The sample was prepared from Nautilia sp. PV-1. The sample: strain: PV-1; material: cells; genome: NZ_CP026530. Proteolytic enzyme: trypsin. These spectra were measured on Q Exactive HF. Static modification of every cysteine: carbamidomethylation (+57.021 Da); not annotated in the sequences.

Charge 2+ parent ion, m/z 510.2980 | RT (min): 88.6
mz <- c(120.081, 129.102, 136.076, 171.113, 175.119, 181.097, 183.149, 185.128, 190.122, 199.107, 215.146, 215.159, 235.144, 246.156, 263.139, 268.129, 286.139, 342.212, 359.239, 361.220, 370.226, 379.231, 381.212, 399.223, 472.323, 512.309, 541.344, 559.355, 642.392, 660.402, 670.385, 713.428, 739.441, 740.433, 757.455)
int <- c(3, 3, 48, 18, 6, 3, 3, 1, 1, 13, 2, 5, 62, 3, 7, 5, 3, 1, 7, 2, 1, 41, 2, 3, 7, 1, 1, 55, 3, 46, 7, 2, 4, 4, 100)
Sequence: YVPTSILAR
How sure: 99%
Modified residues: none; Elemental formula: C47H78N12O13; Calculated monoisotopic mass: 1018.5811 Da; Intensity explained: 94%; Cleavages seen: 7 of 8; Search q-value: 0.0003; Protein match: Molybdopterin adenylyltransferase (NAMH_1204, B9LAE0); Residues the ladder does not order: Y1-V2
Fragment ions: 175.119 -> y1, 246.156 -> y2, 359.239 -> y3, 472.323 -> y4, 559.355 -> y5, 660.402 -> y6, 757.455 -> y7, 379.231 -> y7(2+), 263.139 -> b2, 342.212 -> y3-17, 541.344 -> y5-18, 642.392 -> y6-18, 739.441 -> y7-18, 740.433 -> y7-17, 370.226 -> y7-18(2+), 235.144 -> a2, 171.113 -> internal PT-28, 181.097 -> internal PT-18, 185.128 -> internal LA, 199.107 -> internal PT, 268.129 -> internal PTS-18, 286.139 -> internal PTS, 399.223 -> internal PTSI, 512.309 -> internal PTSIL, 136.076 -> imm(Y)